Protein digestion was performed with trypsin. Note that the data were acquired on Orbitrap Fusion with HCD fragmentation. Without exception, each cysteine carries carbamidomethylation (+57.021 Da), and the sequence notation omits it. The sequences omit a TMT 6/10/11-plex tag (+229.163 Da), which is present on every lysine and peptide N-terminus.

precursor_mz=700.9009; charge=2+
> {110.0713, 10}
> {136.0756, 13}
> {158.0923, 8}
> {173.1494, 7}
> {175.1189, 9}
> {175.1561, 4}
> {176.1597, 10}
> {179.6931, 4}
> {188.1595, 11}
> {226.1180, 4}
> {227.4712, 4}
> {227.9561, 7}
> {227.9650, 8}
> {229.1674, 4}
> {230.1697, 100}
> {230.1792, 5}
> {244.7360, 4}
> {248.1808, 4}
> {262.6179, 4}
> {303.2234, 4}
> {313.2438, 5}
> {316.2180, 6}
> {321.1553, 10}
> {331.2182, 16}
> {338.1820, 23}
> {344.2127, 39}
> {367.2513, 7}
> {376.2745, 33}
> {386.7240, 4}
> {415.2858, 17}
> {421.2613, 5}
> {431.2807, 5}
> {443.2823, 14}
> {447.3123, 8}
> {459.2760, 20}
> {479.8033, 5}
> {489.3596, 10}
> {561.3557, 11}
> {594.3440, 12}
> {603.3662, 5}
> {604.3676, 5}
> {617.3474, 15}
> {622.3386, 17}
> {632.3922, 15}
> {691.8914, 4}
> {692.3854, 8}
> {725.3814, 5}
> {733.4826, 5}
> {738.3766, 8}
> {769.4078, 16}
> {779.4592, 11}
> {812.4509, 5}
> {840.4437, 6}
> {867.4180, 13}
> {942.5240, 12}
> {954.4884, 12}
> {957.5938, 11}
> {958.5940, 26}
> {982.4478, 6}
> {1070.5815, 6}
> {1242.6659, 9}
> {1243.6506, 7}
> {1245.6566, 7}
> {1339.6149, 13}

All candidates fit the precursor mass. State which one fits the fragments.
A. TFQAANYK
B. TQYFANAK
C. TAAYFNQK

TQYFANAK (B). The number of matched b and y ions is 3 for A, 13 for B and 3 for C.

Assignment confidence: almost certain, 99%
Marked peaks:
intact tag 230.17
y1 376.27
b2 459.28
b3 622.34
b4 769.41
b1 331.22
y4 632.39
Imm-Y 136.08
b6 954.49
y6 942.52
a3 594.34
y5 779.46
y3 561.36
precursor-NH3++ 692.39
y2 447.31
y7 1070.58
b5 840.44
a5 812.45
a2 431.28
precursor-H2O++ 691.89
a1 303.22